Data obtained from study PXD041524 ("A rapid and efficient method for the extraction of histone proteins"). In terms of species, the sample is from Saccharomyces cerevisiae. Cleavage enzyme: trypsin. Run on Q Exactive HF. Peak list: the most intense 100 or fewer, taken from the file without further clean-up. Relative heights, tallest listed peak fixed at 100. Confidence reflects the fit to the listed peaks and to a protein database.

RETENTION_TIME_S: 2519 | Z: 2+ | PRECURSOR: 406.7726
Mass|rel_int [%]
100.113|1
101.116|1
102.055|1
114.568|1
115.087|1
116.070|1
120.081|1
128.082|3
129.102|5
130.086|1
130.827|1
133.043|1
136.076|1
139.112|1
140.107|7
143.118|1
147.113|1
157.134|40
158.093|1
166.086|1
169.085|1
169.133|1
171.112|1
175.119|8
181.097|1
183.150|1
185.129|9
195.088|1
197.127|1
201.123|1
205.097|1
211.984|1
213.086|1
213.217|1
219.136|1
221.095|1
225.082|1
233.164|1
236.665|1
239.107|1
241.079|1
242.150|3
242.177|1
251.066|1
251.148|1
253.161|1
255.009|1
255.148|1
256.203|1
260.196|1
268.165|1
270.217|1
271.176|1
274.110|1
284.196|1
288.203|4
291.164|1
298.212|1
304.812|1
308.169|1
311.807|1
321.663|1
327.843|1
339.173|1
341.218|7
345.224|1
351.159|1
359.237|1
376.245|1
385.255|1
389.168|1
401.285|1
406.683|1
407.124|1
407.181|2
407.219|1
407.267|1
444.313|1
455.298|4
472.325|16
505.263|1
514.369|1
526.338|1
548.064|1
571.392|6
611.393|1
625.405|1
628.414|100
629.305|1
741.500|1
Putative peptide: ALGVK(+56.03)LR
Probability: 0.90
PTMs: propionylation on K5 | Chemical formula: C37H69N11O9 | Monoisotopic mass: 811.5280 Da | Error: +3.3 ppm | Explained intensity: 88% | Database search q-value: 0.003 | From protein: Multiprotein-bridging factor 1 (MBF1, O14467) | Protein positions: 131-137 | Protein's organism: Saccharomyces cerevisiae | Precursor neutral mass: 811.531 Da | Order not shown by the fragments: none
Annotated peaks: y5 628.414, a2 157.134, y3 472.325, b2 185.129, y1 175.119, b4 341.218, y4 571.392, y2 288.203, y3-NH3 455.298, b3 242.150, internal-K(+56.03)L-CO 270.217, y5-NH3 611.393, y6 741.500, y2-NH3 271.176, internal-LG-CO 143.118, internal-LG 171.112, internal-K(+56.03)L 298.212, y1-NH3 158.093, internal-VK(+56.03)-CO 256.203, internal-VK(+56.03) 284.196